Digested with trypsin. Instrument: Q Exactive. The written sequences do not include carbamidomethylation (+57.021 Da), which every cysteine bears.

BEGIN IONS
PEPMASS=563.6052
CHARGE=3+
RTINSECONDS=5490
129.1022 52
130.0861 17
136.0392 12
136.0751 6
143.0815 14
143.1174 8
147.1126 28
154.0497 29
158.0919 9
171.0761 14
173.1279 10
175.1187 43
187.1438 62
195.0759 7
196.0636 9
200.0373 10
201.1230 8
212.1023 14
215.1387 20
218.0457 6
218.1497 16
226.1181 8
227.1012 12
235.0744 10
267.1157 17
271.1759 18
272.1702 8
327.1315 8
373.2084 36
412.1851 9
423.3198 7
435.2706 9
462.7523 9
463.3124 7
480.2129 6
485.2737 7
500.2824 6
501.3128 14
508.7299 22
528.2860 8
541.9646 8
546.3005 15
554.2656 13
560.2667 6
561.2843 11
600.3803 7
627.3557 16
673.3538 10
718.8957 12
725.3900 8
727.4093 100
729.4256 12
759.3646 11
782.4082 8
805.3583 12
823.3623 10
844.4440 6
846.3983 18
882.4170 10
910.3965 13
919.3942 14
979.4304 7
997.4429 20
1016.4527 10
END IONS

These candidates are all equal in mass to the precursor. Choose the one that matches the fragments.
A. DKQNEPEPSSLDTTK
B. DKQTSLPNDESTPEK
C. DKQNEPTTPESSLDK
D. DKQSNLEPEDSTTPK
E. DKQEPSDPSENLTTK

Option B: DKQTSLPNDESTPEK. A count of matched b and y ions gives 1 for A, 9 for B, 1 for C, 1 for D and 1 for E.

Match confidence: very high
Fragment assignments: {"y1": 147.1126, "y3": 373.2084, "y5": 561.2843, "y7": 805.3583, "y8": 919.3942, "y9": 1016.4527, "y9++": 508.7299, "b5": 560.2667, "b6": 673.3538, "y1-H2O": 129.1022, "y1-NH3": 130.0861, "b2-H2O": 226.1181, "b2-NH3": 227.1012}